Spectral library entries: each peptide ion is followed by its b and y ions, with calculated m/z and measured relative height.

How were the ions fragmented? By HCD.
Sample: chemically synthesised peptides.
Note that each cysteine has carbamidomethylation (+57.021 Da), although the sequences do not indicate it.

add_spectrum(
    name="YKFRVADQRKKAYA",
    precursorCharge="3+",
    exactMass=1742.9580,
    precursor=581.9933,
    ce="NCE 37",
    peaks=[(253.118, 21, "y2"), (432.756, 60, "y7^2+"), (582.817, 48, "b9^2+"), (646.865, 10, "b10^2+"), (710.912, 25, "b11^2+"), (726.907, 20, "y12^2+"), (746.431, 26, "b12^2+"), (790.955, 10, "y13^2+"), (880.468, 100, "b7")]
)

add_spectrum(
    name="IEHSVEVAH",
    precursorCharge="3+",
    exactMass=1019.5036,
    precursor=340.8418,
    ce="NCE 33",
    peaks=[(156.077, 100, "y1"), (227.114, 30, "y2"), (228.116, 3, "y4^2+"), (326.182, 7, "y3"), (380.193, 6, "b3"), (389.696, 3, "y7^2+"), (454.217, 1, "y8^2+"), (455.225, 6, "y4"), (467.225, 3, "b4"), (554.293, 3, "y5"), (641.325, 7, "y6")]
)

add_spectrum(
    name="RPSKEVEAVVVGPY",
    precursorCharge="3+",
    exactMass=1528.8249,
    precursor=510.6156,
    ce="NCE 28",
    peaks=[(182.081, 4, "y1"), (254.161, 6, "b2"), (279.134, 100, "y2"), (336.155, 34, "y3"), (349.203, 2, "b6^2+"), (413.725, 4, "b7^2+"), (449.243, 14, "b8^2+"), (498.777, 75, "b9^2+"), (548.311, 55, "b10^2+"), (597.846, 5, "b11^2+"), (598.331, 5, "b5"), (626.356, 17, "b12^2+"), (697.399, 7, "b6"), (826.442, 3, "b7"), (897.479, 3, "b8"), (996.547, 7, "b9"), (1095.616, 5, "b10")]
)

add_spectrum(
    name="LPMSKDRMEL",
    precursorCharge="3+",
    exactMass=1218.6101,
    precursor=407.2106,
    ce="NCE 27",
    peaks=[(132.102, 41, "y1"), (211.144, 8, "b2"), (439.724, 11, "y7^2+"), (505.244, 42, "y8^2+"), (544.765, 10, "b9^2+"), (548.286, 6, "y4"), (553.770, 100, "y9^2+"), (663.313, 14, "y5"), (791.408, 10, "y6"), (878.440, 68, "y7"), (1009.481, 28, "y8")]
)

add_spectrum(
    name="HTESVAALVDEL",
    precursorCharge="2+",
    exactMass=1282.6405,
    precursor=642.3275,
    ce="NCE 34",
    peaks=[(132.102, 18, "y1"), (239.114, 10, "b2"), (261.145, 7, "y2"), (313.151, 11, "b6^2+"), (348.669, 18, "b7^2+"), (368.156, 5, "b3"), (376.171, 8, "y3"), (405.211, 10, "b8^2+"), (455.188, 6, "b4"), (475.240, 3, "y4"), (554.257, 13, "b5"), (625.294, 40, "b6"), (696.331, 100, "b7"), (809.415, 64, "b8"), (908.484, 10, "b9"), (1023.511, 15, "b10"), (1152.553, 3, "b11")]
)

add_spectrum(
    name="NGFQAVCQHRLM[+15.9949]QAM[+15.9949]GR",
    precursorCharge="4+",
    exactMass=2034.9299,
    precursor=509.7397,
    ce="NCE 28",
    peaks=[(172.072, 26, "b2"), (175.119, 4, "y1"), (319.140, 24, "b3"), (447.199, 2, "b4"), (473.885, 28, "y11^3+"), (497.750, 17, "y8^2+"), (506.908, 30, "y12^3+"), (530.587, 100, "y13^3+"), (566.279, 28, "y9^2+"), (573.273, 58, "y14^3+"), (622.296, 22, "y15^3+"), (630.308, 24, "y10^2+"), (641.303, 48, "y16^3+"), (710.324, 58, "y11^2+"), (759.858, 20, "y12^2+"), (795.377, 24, "y13^2+"), (859.406, 9, "y14^2+")]
)